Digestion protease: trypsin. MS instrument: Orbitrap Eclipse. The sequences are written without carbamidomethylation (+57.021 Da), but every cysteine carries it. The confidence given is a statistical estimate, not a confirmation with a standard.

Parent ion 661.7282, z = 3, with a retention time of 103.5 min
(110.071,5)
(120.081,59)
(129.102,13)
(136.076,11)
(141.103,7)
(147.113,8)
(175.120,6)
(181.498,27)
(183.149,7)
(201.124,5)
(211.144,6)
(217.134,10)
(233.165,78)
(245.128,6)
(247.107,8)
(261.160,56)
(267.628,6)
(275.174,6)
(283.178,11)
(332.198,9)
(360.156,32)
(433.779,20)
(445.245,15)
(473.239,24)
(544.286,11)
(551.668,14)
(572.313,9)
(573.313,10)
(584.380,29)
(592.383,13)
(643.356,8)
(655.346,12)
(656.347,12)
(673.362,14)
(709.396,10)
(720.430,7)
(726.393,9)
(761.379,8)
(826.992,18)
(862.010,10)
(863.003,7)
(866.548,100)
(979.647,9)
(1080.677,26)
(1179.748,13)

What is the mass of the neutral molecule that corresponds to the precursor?
Mass (neutral) 1982.163 Da, computed as (m/z − 1.00728) × 3.

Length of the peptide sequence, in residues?
18 amino acid residues.

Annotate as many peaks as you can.
866.548 = y8, 233.165 = a2, 120.081 = imm. F, 261.160 = b2, 360.156 = PFD internal, 584.380 = y5, 1080.677 = y10, 473.239 = PFDL internal, 433.779 = y8++, 673.362 = PFDLVT internal, 1179.748 = y11, 592.383 = PGKPLV internal, 129.102 = y1-H2O, 283.178 = PGK internal, 217.134 = PF-CO internal, 862.010 = y16++, 979.647 = y9, 572.313 = PFDLV internal, 332.198 = b3, 147.113 = y1, 183.149 = IP-CO internal, 245.128 = PF internal, 275.174 = y2, 211.144 = IP internal, 201.124 = VT internal

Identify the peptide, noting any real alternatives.
FLAPFDLVTIPGKPLVQK
Probability correct: 99%
Lower-ranked matches: none close

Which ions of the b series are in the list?
b2 and b3.

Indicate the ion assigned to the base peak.
m/z 866.548 corresponds to y8, i.e. the last 8 residues (PGKPLVQK), charge 1+.

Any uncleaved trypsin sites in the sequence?
Zero missed sites.